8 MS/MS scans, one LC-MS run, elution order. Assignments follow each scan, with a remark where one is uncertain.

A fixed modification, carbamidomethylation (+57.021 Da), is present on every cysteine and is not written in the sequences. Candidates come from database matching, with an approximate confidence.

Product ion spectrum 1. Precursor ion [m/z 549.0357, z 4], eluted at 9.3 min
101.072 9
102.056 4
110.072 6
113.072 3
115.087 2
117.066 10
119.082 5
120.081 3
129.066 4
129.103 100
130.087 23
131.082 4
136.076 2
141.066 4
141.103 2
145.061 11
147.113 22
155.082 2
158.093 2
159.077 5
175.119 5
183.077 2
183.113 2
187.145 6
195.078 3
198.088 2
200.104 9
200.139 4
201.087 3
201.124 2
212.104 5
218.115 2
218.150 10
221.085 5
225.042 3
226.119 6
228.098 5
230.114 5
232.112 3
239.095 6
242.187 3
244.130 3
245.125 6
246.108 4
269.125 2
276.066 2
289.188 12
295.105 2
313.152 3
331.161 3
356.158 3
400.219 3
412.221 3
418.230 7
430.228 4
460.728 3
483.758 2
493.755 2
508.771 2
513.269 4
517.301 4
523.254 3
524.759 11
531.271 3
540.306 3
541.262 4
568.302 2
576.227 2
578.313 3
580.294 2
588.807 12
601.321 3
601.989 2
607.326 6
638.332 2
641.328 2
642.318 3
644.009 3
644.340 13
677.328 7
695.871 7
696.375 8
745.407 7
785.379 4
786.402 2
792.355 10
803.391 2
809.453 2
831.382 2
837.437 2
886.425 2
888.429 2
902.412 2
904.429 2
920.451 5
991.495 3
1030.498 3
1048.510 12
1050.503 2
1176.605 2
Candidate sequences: {"SGTQSDKVTLKGAKDCVEAAK": "99%"}
Modified residues: only the fixed ones
Precursor error: +1.4 ppm
Intensity explained: 72%
Bonds covered: 19 of 20
What each peak is: y1-H2O (129.103), y1-NH3 (130.087), y1 (147.113), y10 (1048.510), y3 (289.188), y11^2+ (588.807), y10^2+ (524.759), b2 (145.061), a2 (117.066), y7 (792.355), y2 (218.150), imm Q (101.072), y13^2+ 13C (696.375), y13^2+ (695.871), y4 (418.230), y6 (677.328), y14^2+ (745.407), y17^3+ (607.326), b3-H2O (228.098), int TQ (230.114), int TQ-H2O (212.104), y8 (920.451), int GT (159.077), b3 (246.108), imm E (102.056), int SDKV (430.228), y5 (517.301), y2-H2O (200.139), int GT-H2O (141.066), int GT-CO (131.082), b8-H2O (785.379), int GA (129.066), y8^2+ (460.728), int DK (244.130), b4-H2O (356.158), int SDK-H2O (313.152), y4-H2O (400.219), int LK (242.187), int EA (201.087), int SDK (331.161), y16^3+ (578.313), y9 (991.495), y10-H2O (1030.498), b8 (803.391), y2-NH3 (201.124), int DC (276.066), y11-NH3^2+ (580.294), b9 (904.429), y15^2+ (809.453), y11 (1176.605), b6 (576.227), b9-H2O (886.425), int EA-H2O (183.077), a3 (218.115)

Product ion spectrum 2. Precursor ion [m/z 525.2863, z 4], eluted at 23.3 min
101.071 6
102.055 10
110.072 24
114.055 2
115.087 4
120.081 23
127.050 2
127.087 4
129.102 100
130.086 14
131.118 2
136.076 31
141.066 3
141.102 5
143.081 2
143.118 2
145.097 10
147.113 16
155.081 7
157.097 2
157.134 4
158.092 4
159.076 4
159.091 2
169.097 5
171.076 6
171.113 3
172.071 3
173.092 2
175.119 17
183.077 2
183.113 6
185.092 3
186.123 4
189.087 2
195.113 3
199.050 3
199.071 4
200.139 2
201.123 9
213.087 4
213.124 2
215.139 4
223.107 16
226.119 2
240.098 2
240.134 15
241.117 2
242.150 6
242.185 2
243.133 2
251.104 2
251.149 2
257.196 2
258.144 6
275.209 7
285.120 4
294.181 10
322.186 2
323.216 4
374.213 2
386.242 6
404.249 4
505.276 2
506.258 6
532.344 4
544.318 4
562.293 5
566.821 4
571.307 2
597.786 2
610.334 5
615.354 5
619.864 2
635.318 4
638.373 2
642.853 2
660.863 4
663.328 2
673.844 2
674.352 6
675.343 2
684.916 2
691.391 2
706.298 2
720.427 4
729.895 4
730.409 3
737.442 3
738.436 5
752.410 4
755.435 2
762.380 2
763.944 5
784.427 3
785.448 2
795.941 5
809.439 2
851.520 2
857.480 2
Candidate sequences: {"KESYSALM[+15.9949]RELELKEKK": "99%"}
Modified residues: oxidation on M8
Precursor error: +1.0 ppm
Intensity explained: 41%
Bonds covered: 8 of 16
What each peak is: y1-H2O (129.102), imm Y (136.076), y1 (147.113), b2-H2O (240.134), y1-NH3 (130.086), imm E (102.055), y2 (275.209), y3-H2O (386.242), b2 (258.144), y13^2+ (795.941), y13-CH4SO^2+ (763.944), y5^2+ (323.216), y3 (404.249), y4 (532.344), b3^2+ (173.092), b2-NH3 (241.117), y2-H2O (257.196), b10-NH3^2+ (597.786)

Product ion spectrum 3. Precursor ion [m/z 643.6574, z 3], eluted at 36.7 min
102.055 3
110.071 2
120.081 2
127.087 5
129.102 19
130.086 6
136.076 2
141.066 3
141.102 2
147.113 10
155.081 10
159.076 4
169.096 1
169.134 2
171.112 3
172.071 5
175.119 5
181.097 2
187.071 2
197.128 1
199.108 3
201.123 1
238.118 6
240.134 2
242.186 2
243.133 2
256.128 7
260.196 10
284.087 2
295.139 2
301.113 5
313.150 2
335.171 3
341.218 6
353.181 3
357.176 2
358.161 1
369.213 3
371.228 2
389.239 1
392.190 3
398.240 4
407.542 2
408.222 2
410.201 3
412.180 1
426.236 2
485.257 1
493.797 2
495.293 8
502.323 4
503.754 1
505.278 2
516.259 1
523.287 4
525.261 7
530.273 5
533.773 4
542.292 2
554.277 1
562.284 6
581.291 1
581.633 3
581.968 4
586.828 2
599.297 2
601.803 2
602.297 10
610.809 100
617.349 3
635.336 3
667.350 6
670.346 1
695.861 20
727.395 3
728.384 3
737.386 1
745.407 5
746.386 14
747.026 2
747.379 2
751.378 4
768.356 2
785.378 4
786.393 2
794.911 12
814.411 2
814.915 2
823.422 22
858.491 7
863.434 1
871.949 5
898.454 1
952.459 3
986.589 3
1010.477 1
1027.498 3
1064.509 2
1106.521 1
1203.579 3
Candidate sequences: {"GEPGPTGLPGPPGERGGPGSR": "99%"}
Modified residues: none
Precursor error: +0.2 ppm
Intensity explained: 61%
Bonds covered: 11 of 20
What each peak is: y13^2+ (610.809), y18^2+ (823.422), y15^2+ (695.861), y16^2+ (746.386), y17^2+ (794.911), int PG (155.081), y13-NH3^2+ (602.297), y11-NH3^2+ (525.261), a3 (256.128), y12^2+ (562.284), y14^2+ (667.350), y6 (530.273), y19^2+ (871.949), y1 (175.119), int PG-CO (127.087), y19^3+ 13C (581.968), int PGPTGL (523.287), a2 (159.076), y11^2+ (533.773), imm E (102.055), y7-NH3^2+ (335.171), y10-NH3 (952.459), y19^3+ (581.633), int PGPTG (410.201), int PT (199.108), int PTGL (369.213), int GL (171.112), y13-NH3 (1203.579), int PGPT (353.181), b2 (187.071), y18-NH3^2+ (814.915), y13-H2O^2+ (601.803), int GPTG (313.150), y17-NH3^2+ (786.393), int PT-H2O (181.097), y18-H2O^2+ (814.411), y12-NH3 (1106.521), b10 (863.434), y16-H2O^2+ (737.386)

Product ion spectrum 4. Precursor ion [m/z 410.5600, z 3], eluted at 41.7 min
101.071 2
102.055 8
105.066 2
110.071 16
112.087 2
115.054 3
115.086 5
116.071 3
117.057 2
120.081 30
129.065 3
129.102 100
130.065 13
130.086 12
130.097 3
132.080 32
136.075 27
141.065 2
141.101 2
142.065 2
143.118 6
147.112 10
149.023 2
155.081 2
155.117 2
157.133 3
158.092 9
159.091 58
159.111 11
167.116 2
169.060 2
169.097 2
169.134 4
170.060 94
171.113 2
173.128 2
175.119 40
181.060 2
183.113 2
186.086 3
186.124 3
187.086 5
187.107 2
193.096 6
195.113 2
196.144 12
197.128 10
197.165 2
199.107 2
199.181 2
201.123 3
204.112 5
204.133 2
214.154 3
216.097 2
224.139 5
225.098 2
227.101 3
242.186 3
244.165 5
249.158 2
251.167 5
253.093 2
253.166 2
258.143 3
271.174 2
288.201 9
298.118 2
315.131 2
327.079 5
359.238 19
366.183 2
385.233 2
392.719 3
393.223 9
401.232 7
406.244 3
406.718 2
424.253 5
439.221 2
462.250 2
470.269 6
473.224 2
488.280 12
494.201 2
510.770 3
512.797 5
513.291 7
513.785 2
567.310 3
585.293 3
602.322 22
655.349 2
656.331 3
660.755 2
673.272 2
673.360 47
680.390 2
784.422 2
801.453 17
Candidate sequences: {"WQ[+0.9840]LKANEALR": "95%"}
Modified residues: deamidation on Q2
Precursor error: +1.4 ppm
Intensity explained: 34%
Bonds covered: 7 of 9
What each peak is: imm W (159.091), y6 (673.360), y1 (175.119), y5 (602.322), y3 (359.238), y7 (801.453), y4 (488.280), y2 (288.201), y1-NH3 (158.092), imm E (102.055), y7^2+ (401.232), y9-H2O^2+ (513.291), y4-H2O (470.269), y6-NH3 (656.331), y7-NH3^2+ (392.719), y5-NH3 (585.293), y7-NH3 (784.422), b2-H2O (298.118), imm R-NH3 (112.087), y2-NH3 (271.174), y9-NH3^2+ (513.785), y6-H2O (655.349), int ANE (315.131)

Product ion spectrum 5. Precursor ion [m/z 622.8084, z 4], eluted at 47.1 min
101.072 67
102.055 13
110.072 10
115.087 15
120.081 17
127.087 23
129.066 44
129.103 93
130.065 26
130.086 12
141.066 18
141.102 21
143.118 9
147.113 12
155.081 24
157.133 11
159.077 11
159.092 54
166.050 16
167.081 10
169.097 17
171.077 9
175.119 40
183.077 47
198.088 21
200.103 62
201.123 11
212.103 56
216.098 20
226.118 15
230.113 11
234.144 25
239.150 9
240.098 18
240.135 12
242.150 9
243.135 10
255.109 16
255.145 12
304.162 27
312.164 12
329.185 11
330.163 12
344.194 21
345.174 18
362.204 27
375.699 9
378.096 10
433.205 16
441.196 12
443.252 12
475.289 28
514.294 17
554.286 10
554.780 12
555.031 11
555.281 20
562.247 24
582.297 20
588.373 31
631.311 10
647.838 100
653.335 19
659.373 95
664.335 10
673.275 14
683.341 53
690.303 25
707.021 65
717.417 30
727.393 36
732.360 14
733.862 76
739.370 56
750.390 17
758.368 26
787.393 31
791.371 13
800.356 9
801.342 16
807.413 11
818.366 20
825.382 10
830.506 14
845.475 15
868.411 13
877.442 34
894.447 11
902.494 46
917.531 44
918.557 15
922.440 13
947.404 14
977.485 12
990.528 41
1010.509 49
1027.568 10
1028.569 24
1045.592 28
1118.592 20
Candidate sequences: {"GASGPAGVRGPN[+0.9840]GDAGRPGEPGLMGPR": "99%"}
Modified residues: deamidation on N12
Precursor error: +0.3 ppm
Intensity explained: 32%
Bonds covered: 14 of 26
What each peak is: y13^2+ (647.838), y15^2+ (733.862), a2 (101.072), y22^3+ (707.021), y23^3+ (739.370), y21^3+ (683.341), y10 (1010.509), b2 (129.066), y1 (175.119), y7 (727.393), y25^3+ (787.393), b3-H2O (198.088), b3 (216.098), b4-H2O (255.109), int GPA (226.118), y16^2+ (791.371), imm E (102.055), y18^2+ (868.411), y3-NH3 (312.164), y2-NH3 (255.145), y20^3+ (664.335), y19^3+ (631.311)

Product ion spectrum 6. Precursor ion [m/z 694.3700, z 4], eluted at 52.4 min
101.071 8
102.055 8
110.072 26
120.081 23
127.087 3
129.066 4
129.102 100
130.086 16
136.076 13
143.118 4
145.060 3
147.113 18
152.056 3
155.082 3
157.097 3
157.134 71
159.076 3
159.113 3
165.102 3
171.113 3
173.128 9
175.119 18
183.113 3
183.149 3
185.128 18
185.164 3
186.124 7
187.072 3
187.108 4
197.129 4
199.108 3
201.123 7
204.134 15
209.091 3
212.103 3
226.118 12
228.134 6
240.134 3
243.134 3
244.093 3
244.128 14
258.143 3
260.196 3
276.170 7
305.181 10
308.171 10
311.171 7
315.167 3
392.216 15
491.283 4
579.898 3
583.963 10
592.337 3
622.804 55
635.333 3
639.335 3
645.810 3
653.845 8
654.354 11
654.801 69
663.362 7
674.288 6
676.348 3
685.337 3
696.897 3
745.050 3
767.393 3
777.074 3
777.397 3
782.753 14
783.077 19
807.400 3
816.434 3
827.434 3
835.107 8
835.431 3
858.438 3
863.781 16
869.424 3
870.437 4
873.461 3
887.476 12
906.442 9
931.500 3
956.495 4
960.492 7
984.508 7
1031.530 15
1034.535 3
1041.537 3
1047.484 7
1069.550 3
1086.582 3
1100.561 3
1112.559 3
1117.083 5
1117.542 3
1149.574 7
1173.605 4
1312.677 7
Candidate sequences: {"ALSGVLEQDRVQSLKDKNEATVSTGK via the M+1 peak": "45%", "ALSGVLEQDRVQ[+0.9840]SLKDKNEATVSTGK": "40%", "ALSGVLEQ[+0.9840]DRVQSLKDKNEATVSTGK": "5%"}
What each peak is for the first candidate: y1-H2O (129.102), a2 (157.134), b2 (185.128), y1 (147.113), y24^3+ (863.781), y1-NH3 (130.086), y4 (392.216), y2 (204.134), int SGV (244.128), y21^3+ (782.753), int SGV-H2O (226.118), y3 (305.181), y9 (906.442), imm E (102.055), imm Q (101.071), b4-H2O (311.171), y11 (1149.574), y7 (663.362), y2-H2O (186.124), y20^2+ (1117.083), y5 (491.283), y21^2+ (1173.605), y2-NH3 (187.108), y20^3+ (745.050), int VQS (315.167), b10 (1069.550), y12^2+ (639.335), y10 (1034.535), int LSG-H2O (240.134), int LSG (258.143), y6 (592.337)

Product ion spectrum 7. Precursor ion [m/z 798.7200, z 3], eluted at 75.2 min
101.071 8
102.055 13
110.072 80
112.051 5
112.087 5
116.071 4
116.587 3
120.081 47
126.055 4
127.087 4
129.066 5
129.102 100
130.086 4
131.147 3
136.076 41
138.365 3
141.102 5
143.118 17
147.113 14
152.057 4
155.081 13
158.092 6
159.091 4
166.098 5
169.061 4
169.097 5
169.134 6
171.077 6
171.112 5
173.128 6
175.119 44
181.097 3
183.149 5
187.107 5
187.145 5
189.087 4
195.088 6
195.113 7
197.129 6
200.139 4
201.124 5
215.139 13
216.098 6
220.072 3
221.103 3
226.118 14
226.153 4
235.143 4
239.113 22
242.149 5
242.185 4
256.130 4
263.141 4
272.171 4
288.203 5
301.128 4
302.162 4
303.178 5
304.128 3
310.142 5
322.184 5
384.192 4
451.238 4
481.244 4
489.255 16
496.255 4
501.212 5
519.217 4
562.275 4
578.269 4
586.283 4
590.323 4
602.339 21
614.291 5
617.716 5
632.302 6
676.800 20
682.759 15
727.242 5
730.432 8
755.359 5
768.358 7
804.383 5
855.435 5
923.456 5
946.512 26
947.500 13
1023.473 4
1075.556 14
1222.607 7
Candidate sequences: {"HTVKFEEQGDFESEKLWQR via the M+1 peak": "65%", "HTVKFEEQ[+0.9840]GDFESEKLWQR": "25%"}
The 1 Da shift has two readings: isotope or deamidation.
What each peak is for the first candidate: imm H (110.072), imm F (120.081), y1 (175.119), y7 (946.512), b2 (239.113), y4 (602.339), y3 (489.255), y8 (1075.556), imm E (102.055), imm Q (101.071), y5 (730.432), y9 (1222.607), y1-NH3 (158.092), imm R-NH3 (112.087), y2 (303.178), b10^2+ (586.283), imm W (159.091), b2-H2O (221.103)

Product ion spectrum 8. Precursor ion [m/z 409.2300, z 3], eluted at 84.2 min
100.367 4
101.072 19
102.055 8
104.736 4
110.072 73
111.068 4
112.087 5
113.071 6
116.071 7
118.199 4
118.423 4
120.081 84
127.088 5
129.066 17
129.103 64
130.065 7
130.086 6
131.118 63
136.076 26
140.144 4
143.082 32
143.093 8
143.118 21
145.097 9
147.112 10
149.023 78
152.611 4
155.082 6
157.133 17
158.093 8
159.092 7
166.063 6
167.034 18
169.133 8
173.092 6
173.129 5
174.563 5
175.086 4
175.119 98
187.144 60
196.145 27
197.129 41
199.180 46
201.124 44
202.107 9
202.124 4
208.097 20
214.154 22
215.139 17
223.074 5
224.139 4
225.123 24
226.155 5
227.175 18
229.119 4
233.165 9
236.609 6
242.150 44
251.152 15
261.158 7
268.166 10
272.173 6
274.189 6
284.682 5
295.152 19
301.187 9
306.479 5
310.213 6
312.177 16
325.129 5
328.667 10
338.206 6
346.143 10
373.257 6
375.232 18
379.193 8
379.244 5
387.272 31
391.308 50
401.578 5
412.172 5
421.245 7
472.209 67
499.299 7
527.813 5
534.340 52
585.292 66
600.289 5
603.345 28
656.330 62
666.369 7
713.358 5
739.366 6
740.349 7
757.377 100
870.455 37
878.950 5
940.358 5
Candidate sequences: {"LQILTALCHR via the M+1 peak": "90%"}
Modified residues: only the fixed ones
Intensity explained: 37%
Bonds covered: 8 of 9
What each peak is: y6 (757.377), y1 (175.119), imm H (110.072), y3 (472.209), y4 (585.292), y5 (656.330), b2 (242.150), y7 (870.455), b2-NH3 (225.123), a2 (214.154), imm Q (101.072), y2-NH3 (295.152), y2 (312.177), y5^2+ (328.667), y6^2+ (379.193), y1-NH3 (158.093), y6-NH3 (740.349), y3^2+ (236.609), y6-H2O (739.366), b3-NH3 (338.206), imm R-NH3 (112.087), b2-H2O (224.139)

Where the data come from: Organism: Homo sapiens. Recorded for this sample: material: primary fibroblasts; treatment: untreated control; extract: nuclear protein fraction; method: LC-MS/MS Q Exactive, data-dependent, label-free. The protease used was trypsin. Fragmentation: HCD.